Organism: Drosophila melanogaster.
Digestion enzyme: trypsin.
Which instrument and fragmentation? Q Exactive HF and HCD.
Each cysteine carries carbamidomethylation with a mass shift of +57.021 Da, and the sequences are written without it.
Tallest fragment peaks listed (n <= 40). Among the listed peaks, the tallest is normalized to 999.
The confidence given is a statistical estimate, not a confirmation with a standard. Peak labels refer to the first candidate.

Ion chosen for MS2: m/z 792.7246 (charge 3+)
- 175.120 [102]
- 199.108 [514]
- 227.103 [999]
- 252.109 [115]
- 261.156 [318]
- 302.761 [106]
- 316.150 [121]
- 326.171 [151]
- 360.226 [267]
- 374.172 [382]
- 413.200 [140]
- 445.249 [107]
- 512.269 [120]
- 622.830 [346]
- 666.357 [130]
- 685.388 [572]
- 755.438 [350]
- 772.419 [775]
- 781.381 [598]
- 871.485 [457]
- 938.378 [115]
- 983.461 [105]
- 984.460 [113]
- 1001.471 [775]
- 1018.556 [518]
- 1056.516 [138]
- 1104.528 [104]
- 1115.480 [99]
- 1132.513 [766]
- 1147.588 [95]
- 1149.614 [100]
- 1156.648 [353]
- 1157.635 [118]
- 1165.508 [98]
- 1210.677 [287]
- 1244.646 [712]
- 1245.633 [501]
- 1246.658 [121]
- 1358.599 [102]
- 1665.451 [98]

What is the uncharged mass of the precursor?
Evaluating 3 × (m/z − 1.00728) gives 2375.152 Da.

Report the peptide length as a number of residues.
It has 21 residues.

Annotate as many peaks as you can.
[(261.16, "y2 +NK"), (360.23, "y3 +V"), (685.39, "y6 +PEV"), (772.42, "y7 +S"), (871.49, "y8 +V"), (1018.56, "y9 +F"), (1147.59, "y10 +E"), (1244.65, "y11 +P"), (622.83, "y11^2+"), (252.11, "b2 +HN"), (666.36, "b6"), (781.38, "b7 +D"), (1001.47, "b9 +YG"), (1132.51, "b10 +M"), (1358.60, "b12 +PE"), (983.46, "b9-18"), (1115.48, "b10-17"), (199.11, "PE-28 internal"), (227.10, "PE internal"), (326.17, "PEV internal"), (374.17, "PEF internal"), (413.20, "VSPE internal"), (984.46, "b9-18 isotope")]

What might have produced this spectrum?
HNLSTLDYGMPEFVSPEVVNK [99%]

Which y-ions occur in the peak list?
y2, y3, y6, y7, y8, y9, y10 and y11.

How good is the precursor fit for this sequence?
Error +2.2 ppm vs. calculated m/z 792.7229.